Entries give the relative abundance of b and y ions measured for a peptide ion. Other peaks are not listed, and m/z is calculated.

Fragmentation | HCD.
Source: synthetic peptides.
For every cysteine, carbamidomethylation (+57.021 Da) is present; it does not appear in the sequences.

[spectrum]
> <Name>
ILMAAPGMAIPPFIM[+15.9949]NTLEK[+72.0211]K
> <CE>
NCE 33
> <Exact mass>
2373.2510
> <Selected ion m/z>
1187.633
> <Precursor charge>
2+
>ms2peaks
    227.175,25 "b2"
    347.229,11 "y2"
    358.216,18 "b3"
    429.253,19 "b4"
    589.356,6 "y4"
    703.373,7 "y11^2"
    785.405,9 "b8"
    804.446,8 "y6"
    856.442,9 "b9"
    951.482,8 "y7"
    1308.687,8 "y10"
    1405.740,100 "y11"
    1874.975,10 "y16"

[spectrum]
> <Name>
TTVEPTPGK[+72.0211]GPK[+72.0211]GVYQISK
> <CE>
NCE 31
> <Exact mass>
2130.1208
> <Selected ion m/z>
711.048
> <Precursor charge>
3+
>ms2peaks
    147.113,53 "y1"
    203.103,28 "b2"
    234.145,41 "y2"
    302.171,18 "b3"
    347.229,17 "y3"
    369.213,5 "y6^2"
    431.214,27 "b4"
    475.287,18 "y4"
    528.266,10 "b5"
    546.308,8 "y9^2"
    574.819,41 "y10^2"
    629.314,11 "b6"
    638.351,9 "y5"
    669.351,11 "b12^2"
    703.388,100 "y12^2"
    747.396,4 "b14^2"
    751.914,33 "y13^2"
    783.388,14 "b8"
    794.441,36 "y7"
    850.965,10 "y15^2"
    983.504,18 "b9"
    994.557,11 "y8"
    1091.609,19 "y9"
    1148.631,10 "y10"
    1348.747,4 "y11"
    1405.769,2 "y12"

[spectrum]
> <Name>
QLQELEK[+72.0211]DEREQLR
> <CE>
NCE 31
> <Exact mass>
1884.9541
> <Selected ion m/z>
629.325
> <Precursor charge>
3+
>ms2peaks
    175.119,72 "y1"
    242.150,28 "b2"
    273.156,1 "y4^2"
    288.203,48 "y2"
    351.206,8 "y5^2"
    370.208,1 "b3"
    415.728,49 "y6^2"
    416.262,3 "y3"
    473.241,16 "y7^2"
    499.251,12 "b4"
    545.304,2 "y4"
    573.299,45 "y8^2"
    593.285,5 "b9^2"
    637.820,73 "y9^2"
    694.362,41 "y10^2"
    701.405,6 "y5"
    741.378,4 "b6"
    758.884,100 "y11^2"
    822.913,81 "y12^2"
    879.455,11 "y13^2"

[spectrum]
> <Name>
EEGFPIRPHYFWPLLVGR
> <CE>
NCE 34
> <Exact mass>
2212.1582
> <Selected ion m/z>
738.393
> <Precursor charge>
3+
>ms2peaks
    175.119,29 "y1"
    232.140,8 "y2"
    259.092,15 "b2"
    316.114,21 "b3"
    327.719,4 "y6^2"
    331.209,5 "y3"
    444.293,16 "y4"
    532.270,7 "b9^2"
    557.377,10 "y5"
    613.801,5 "b10^2"
    654.430,100 "y6"
    827.472,4 "y13^2"
    828.902,6 "b13^2"
    829.420,8 "b7"
    840.509,21 "y7"
    875.999,35 "y14^2"
    978.044,6 "y16^2"
    987.577,19 "y8"
    1063.532,9 "b9"
    1150.641,6 "y9"
    1384.752,7 "y11"

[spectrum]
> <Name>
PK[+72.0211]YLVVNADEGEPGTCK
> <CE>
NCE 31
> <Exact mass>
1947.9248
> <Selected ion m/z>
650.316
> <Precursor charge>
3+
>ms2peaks
    147.113,57 "y1"
    231.123,1 "b3^2"
    298.176,39 "b2"
    386.734,5 "b6^2"
    443.755,11 "b7^2"
    461.239,58 "b3"
    465.213,13 "y4"
    574.324,65 "b4"
    673.392,100 "b5"
    748.329,4 "y7"
    772.460,33 "b6"
    877.372,2 "y8"
    886.503,8 "b7"
    926.443,4 "y16^2"
    957.540,10 "b8"

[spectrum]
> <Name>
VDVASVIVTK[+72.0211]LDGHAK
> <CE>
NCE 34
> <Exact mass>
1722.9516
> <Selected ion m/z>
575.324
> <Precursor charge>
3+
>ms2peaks
    147.113,16 "y1"
    215.103,87 "b2"
    218.150,9 "y2"
    314.171,22 "b3"
    355.209,7 "y3"
    385.208,5 "b4"
    412.230,37 "y4"
    471.256,17 "y8^2"
    472.240,5 "b5"
    520.790,9 "y9^2"
    527.257,38 "y5"
    577.332,12 "y10^2"
    640.341,43 "y6"
    684.393,5 "b7"
    705.901,10 "y13^2"
    840.457,29 "y7"
    941.505,100 "y8"
    1040.573,93 "y9"
    1153.658,66 "y10"
    1252.726,8 "y11"
    1339.758,7 "y12"

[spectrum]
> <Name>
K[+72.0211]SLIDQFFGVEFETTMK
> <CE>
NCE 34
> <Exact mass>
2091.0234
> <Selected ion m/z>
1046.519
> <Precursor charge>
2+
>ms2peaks
    147.113,13 "y1"
    278.153,12 "y2"
    288.155,52 "b2"
    379.201,16 "y3"
    401.239,100 "b3"
    480.249,27 "y4"
    514.324,9 "b4"
    609.291,11 "y5"
    629.350,7 "b5"
    756.360,23 "y6"
    885.402,17 "y7"
    984.471,6 "y8"
    1041.492,36 "y9"
    1188.561,30 "y10"
    1335.629,20 "y11"
    1463.688,7 "y12"
    1578.714,22 "y13"
    1691.799,5 "y14"

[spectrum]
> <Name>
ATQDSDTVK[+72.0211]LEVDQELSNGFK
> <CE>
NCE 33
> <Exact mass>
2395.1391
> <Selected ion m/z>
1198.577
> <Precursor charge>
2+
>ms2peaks
    147.113,21 "y1"
    173.092,14 "b2"
    294.181,10 "y2"
    351.203,22 "y3"
    416.178,27 "b4"
    465.246,40 "y4"
    503.210,10 "b5"
    552.278,85 "y5"
    618.237,12 "b6"
    665.362,53 "y6"
    719.284,20 "b7"
    794.404,39 "y7"
    818.353,16 "b8"
    922.463,33 "y8"
    1037.490,70 "y9"
    1136.558,58 "y10"
    1265.601,86 "y11"
    1378.685,91 "y12"
    1578.801,100 "y13"
    1677.869,15 "y14"

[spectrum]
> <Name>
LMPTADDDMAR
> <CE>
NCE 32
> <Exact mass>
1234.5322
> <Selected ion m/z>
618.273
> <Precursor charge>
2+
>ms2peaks
    175.119,20 "y1"
    245.132,11 "b2"
    246.156,2 "y2"
    304.129,1 "y5^2"
    377.197,17 "y3"
    447.685,2 "y8^2"
    492.223,15 "y4"
    496.211,100 "y9^2"
    561.731,2 "y10^2"
    607.250,16 "y5"
    722.277,20 "y6"
    744.323,1 "b7"
    793.315,55 "y7"
    894.362,50 "y8"
    991.415,67 "y9"

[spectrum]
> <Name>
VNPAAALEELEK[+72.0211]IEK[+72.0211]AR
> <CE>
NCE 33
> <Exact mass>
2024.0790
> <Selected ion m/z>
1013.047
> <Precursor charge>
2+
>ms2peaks
    175.119,34 "y1"
    214.119,39 "b2"
    246.156,25 "y2"
    311.171,70 "b3"
    382.208,15 "b4"
    446.272,39 "y3"
    453.246,17 "b5"
    524.283,24 "b6"
    575.315,50 "y4"
    637.367,9 "b7"
    688.399,38 "y5"
    766.409,7 "b8"
    888.515,47 "y6"
    895.452,8 "b9"
    906.491,6 "y15^2"
    1017.557,60 "y7"
    1130.642,56 "y8"
    1137.579,4 "b11"
    1259.684,68 "y9"
    1388.727,100 "y10"
    1501.811,62 "y11"
    1572.848,58 "y12"
    1643.885,38 "y13"
    1714.922,6 "y14"
    1811.975,7 "y15"